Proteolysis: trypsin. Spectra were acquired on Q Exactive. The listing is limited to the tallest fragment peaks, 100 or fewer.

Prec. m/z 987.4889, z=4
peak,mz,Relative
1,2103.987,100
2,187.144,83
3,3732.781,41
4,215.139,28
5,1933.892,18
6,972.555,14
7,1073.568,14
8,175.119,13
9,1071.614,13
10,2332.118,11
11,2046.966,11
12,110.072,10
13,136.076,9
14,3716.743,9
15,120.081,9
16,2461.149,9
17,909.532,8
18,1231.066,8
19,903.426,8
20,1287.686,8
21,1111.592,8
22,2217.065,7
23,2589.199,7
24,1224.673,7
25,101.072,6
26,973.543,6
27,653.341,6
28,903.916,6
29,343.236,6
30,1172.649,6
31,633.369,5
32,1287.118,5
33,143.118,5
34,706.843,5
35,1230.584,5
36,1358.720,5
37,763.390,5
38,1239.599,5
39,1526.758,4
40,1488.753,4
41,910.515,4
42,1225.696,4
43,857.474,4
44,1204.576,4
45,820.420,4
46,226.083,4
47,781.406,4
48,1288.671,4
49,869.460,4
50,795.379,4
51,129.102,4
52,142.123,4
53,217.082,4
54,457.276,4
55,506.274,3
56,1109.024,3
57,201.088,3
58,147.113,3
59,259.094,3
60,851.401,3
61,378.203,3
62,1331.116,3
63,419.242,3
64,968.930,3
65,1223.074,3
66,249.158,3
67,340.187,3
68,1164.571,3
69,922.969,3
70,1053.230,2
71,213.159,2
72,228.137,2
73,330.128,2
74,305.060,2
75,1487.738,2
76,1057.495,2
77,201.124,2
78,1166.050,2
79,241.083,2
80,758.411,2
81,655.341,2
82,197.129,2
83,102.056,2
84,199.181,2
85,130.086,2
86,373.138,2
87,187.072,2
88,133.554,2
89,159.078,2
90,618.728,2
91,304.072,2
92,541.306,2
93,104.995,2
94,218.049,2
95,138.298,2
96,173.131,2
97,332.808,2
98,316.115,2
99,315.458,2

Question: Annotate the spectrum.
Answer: {"175.12": "y1+", "419.24": "y3+", "506.27": "y4+", "653.34": "y5+", "781.41": "y6+", "1057.50": "y8+", "1204.58": "y9+", "795.38": "y12++", "903.43": "y14++", "1933.89": "y15+", "2046.97": "y16+", "2103.99": "y17+", "2217.07": "y18+", "1109.02": "y18++", "1166.05": "y19++", "1230.58": "y20++", "2589.20": "y21+", "3732.78": "y31+", "215.14": "b2+", "378.20": "b3+", "633.37": "b5+", "972.56": "b8+", "1071.61": "b9+", "1172.65": "b10+", "1287.69": "b11+", "1358.72": "b12+", "763.39": "y6-H2O+", "851.40": "y13-NH3++", "197.13": "b2-H2O+", "187.14": "a2+", "187.07": "internal DA", "201.09": "internal AE", "201.12": "internal VT", "217.08": "internal TD", "316.12": "internal DAE", "330.13": "internal AEE", "340.19": "internal PLE", "101.07": "imm(Q)", "102.06": "imm(E)", "120.08": "imm(F)", "136.08": "imm(Y)"}

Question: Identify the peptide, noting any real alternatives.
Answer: TIYVRPLEVTDAEENLGLQSENRDFFEQFSMIR (confidence 99%)